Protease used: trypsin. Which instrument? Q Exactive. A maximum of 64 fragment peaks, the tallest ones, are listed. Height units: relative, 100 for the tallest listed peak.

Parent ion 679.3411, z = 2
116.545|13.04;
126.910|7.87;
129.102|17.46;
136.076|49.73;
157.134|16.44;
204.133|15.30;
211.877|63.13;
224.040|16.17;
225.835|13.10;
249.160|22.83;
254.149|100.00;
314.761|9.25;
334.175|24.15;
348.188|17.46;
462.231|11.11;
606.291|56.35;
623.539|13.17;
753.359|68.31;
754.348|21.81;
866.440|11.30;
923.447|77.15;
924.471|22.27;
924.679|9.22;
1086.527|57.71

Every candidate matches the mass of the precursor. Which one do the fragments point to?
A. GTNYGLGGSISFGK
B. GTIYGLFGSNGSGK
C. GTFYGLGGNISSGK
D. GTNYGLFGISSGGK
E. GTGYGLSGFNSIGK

Answer: B
b and y ions matched to peaks: 3 for A, 8 for B, 2 for C, 5 for D and 1 for E.

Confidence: 99%
Marked peaks:
204.13: y2
348.19: y4
462.23: y5
606.29: y7
753.36: y8
866.44: y9
923.45: y10
1086.53: y11
129.10: y1-H2O
254.15: b3-H2O
334.18: internal IYG
136.08: imm(Y)